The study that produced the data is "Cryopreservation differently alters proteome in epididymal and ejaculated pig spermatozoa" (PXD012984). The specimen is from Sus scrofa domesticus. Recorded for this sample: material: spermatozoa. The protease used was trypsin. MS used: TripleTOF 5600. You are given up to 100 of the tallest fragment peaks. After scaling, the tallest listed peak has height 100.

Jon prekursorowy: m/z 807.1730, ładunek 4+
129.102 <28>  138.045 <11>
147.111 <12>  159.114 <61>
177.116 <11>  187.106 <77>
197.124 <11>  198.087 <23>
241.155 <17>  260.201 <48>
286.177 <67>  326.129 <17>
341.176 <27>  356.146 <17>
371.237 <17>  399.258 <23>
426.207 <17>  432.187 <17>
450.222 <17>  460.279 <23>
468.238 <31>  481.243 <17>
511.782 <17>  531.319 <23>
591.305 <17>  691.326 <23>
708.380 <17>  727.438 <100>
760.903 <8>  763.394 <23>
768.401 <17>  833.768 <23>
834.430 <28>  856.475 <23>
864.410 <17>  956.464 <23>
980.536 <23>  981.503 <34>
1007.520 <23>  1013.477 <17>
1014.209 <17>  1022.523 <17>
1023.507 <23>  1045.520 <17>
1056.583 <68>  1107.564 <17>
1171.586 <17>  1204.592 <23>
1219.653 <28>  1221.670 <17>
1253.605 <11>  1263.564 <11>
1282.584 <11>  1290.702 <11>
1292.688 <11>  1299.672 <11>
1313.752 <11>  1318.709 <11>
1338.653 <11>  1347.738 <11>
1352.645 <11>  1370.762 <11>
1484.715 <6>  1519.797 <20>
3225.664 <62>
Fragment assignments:
y1: 147.111
y2: 260.201
y4: 460.279
y5: 531.319
y7: 727.438
y8: 856.475
y10: 1056.583
y11: 1219.653
y12: 1347.738
b2: 187.106
b3: 286.177
b4: 399.258
b12: 1292.688
b15: 1519.797
y1-H2O: 129.102
y22-NH3++: 1171.586
a2: 159.114
precursor: 3225.664
int GRPD: 426.207
Shortlist: {"SVVLMSHLGRPDGVAM(ox)PDKYSLEPVAAELK": 0.60, "SVVLM(ox)SHLGRPDGVAMPDKYSLEPVAAELK": 0.30}
The peaks do not settle the modification site.
Protein: Phosphoglycerate kinase 2 (PGK2, Q6RI85)
Protein positions: 57-86